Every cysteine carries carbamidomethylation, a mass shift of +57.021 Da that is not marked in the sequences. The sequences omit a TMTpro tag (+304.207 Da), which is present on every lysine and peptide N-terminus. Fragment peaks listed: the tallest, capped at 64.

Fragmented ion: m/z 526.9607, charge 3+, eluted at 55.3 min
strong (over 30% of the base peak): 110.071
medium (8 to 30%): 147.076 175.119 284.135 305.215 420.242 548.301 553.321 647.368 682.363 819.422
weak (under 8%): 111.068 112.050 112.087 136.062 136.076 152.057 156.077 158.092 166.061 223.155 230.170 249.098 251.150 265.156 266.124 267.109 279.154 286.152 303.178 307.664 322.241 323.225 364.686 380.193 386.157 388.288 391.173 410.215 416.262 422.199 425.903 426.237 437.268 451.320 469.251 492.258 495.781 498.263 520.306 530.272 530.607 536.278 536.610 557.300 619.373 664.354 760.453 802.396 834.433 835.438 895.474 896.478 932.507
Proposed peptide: DQVLHEHIQR
Confidence: very high, 99%
Competing matches: none
Mods: only the fixed ones; Calculated mass: 1577.8599 Da; Error: +0.2 ppm; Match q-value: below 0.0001; From protein: GTPase-activating protein and VPS9 domain-containing protein 1 (GAPVD1, Q14C86); Measured neutral mass: 1577.860 Da
Marked peaks:
* 175.119 = y(1)
* 303.178 = y(2)
* 416.262 = y(3)
* 553.321 = y(4)
* 682.363 = y(5)
* 819.422 = y(6)
* 410.215 = y(6)²⁺
* 932.507 = y(7)
* 420.242 = b(1)
* 548.301 = b(2)
* 647.368 = b(3)
* 760.453 = b(4)
* 158.092 = y(1)-NH3
* 286.152 = y(2)-NH3
* 664.354 = y(5)-H2O
* 802.396 = y(6)-NH3
* 520.306 = a(2)
* 619.373 = a(3)
* 223.155 = int. LH-CO
* 249.098 = int. HE-H2O
* 251.150 = int. LH
* 267.109 = int. HE
* 380.193 = int. LHE
* 110.071 = imm H
* 112.087 = imm R-NH3
* 305.215 = cleaved tag

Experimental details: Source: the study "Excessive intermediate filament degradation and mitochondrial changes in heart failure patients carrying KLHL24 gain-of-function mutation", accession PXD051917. Species of origin: Homo sapiens. The peptides come from proteins digested with trypsin. Fragment spectra were generated by HCD and measured on Orbitrap Exploris 480.